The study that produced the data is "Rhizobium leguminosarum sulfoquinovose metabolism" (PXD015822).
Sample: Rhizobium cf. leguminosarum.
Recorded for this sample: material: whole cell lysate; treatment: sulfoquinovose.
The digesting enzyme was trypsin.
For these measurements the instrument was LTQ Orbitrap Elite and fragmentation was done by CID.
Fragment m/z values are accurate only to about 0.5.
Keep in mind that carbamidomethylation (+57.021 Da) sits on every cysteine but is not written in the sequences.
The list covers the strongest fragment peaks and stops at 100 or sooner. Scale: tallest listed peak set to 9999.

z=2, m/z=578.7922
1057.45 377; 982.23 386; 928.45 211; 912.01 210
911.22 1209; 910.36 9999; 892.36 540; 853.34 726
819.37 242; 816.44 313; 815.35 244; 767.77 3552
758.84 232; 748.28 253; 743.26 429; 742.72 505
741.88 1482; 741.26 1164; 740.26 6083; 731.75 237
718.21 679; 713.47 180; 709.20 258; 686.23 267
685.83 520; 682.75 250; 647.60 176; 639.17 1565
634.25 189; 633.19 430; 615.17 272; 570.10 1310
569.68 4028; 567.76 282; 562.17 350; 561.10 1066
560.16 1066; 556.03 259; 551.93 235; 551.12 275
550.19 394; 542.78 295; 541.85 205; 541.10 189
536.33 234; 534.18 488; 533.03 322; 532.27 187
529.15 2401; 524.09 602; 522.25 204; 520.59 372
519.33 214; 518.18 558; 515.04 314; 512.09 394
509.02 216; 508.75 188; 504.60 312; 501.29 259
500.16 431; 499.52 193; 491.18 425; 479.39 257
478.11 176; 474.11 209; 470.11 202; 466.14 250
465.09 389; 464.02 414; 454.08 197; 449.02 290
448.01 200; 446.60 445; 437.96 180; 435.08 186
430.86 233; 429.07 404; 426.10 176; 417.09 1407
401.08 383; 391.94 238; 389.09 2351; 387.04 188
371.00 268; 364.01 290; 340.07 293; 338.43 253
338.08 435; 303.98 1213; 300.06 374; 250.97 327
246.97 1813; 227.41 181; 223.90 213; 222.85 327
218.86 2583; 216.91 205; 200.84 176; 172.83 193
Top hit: VFGLTDWYR
How sure: high, 99%
PTMs: none; Formula: C56H77N13O14; Calculated mass: 1155.5713 Da; Mass error: -1.3 ppm; Explained intensity: 55%; Bond coverage: 7 of 8; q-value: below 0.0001
Peak assignments: 246.97 -> b2, 303.98 -> b3, 338.08 -> y2, 389.09 -> a4, 417.09 -> b4, 500.16 -> b5-H2O, 518.18 -> b5, 519.33 -> b5 M+1, 524.09 -> y3, 529.15 -> y8++, 569.68 -> p-H2O++, 615.17 -> b6-H2O, 633.19 -> b6, 634.25 -> b6 M+1, 639.17 -> y4, 740.26 -> y5, 741.26 -> y5 M+1, 819.37 -> b7, 853.34 -> y6, 892.36 -> y7-H2O, 910.36 -> y7, 911.22 -> y7 M+1, 1057.45 -> y8